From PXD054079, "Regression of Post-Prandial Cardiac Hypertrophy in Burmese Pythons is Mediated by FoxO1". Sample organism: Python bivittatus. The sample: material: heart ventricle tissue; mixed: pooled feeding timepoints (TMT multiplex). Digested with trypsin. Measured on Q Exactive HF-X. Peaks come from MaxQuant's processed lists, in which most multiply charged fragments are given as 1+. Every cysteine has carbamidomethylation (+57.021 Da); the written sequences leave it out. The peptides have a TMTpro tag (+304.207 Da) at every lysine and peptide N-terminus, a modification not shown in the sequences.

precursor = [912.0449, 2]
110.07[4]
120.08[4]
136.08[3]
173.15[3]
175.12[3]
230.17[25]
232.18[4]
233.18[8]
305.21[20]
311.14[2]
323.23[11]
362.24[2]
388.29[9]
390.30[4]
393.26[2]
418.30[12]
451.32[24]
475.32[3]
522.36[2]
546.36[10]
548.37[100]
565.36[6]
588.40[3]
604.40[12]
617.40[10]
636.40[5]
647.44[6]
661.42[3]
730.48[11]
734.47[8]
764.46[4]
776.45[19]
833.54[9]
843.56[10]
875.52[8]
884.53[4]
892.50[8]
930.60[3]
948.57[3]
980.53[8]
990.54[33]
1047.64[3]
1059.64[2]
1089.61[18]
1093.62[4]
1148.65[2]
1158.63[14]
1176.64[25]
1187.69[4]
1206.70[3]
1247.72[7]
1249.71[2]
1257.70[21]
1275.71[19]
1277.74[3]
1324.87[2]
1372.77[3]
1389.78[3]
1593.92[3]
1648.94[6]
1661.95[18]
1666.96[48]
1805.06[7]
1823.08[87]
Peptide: LQALLSEQANK
Chance of being right: 99%
Elemental formula: C68[13C]14H141N17[15N]4O24
Calculated monoisotopic mass: 1822.0809 Da
Mass error: -3.1 ppm
Intensity explained: 32%
Bonds covered: 10 of 10
Protein match: Kinectin isoform X1 (KTN1, A0A9F2NVD8)
Species: Python bivittatus
Residues whose order the peaks leave open: none
Annotation:
1823.08 p
451.32 y1
305.21 cleaved tag
418.30 b1
730.48 b4
617.40 b3
546.36 b2
843.56 b5
980.53 y6
565.36 y2
636.40 y3
1093.62 y7
764.46 y4
390.30 a1
1187.69 b8
1277.74 y9
1206.70 y8
1372.77 b10
930.60 b6
1059.64 b7